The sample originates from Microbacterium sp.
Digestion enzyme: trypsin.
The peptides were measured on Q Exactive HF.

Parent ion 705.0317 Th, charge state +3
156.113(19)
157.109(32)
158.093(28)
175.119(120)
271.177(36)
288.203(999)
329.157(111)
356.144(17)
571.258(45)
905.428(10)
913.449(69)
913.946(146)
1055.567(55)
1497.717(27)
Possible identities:
- RGDGGQPYARPEELLADLR 90%
Intensity explained: 97%; Cleavages seen: 5 of 18; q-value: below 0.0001; Residues whose order the peaks leave open: R1-D3, G4-Q6, P7-R10, P11-D17
Fragment annotation:
157.109 → y1-H2O
158.093 → y1-NH3
175.119 → y1
271.177 → y2-NH3
288.203 → y2
329.157 → b3
356.144 → internal PEE
571.258 → b6
913.449 → b17(2+)
913.946 → b17(2+)+i
1055.567 → y9